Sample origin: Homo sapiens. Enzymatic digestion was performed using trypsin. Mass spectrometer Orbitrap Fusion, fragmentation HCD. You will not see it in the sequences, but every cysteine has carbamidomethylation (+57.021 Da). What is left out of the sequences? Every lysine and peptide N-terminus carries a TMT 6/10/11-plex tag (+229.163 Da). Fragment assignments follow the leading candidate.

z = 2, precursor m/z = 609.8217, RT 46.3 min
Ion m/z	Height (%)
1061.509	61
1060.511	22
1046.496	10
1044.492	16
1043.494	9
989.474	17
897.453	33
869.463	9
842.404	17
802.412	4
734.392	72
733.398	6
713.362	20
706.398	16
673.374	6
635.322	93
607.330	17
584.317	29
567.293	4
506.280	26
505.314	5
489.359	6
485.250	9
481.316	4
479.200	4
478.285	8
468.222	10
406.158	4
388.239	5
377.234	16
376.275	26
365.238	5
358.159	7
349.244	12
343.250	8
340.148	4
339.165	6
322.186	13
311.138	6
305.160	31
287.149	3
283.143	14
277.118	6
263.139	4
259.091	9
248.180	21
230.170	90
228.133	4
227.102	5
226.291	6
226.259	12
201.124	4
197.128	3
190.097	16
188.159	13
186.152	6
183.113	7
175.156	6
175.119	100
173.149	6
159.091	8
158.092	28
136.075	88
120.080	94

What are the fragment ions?
120.080 F immonium
136.075 Y immonium
158.092 y1-NH3
175.119 y1
230.170 tag ion
259.091 internal EE
263.139 internal VY
283.143 internal YF-CO
305.160 y2-NH3
311.138 internal YF
322.186 y2
340.148 internal EEV-H2O
349.244 a1
358.159 internal EEV
377.234 b1
468.222 y3-NH3
478.285 a2
485.250 y3
506.280 b2
567.293 y4-NH3
584.317 y4
607.330 a3
635.322 b3
706.398 a4
713.362 y5
734.392 b4
842.404 y6
869.463 a5
897.453 b5

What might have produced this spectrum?
FEEVYFR [almost certain]

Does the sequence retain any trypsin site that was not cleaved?
The peptide contains none.

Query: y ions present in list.
y1, y2, y3, y4, y5 and y6.

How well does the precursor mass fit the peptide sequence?
The theoretical m/z is 609.8215, which gives an error of +0.4 ppm.

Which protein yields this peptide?
Interleukin-17 receptor A (IL17RA, Q96F46), residues 529 to 535.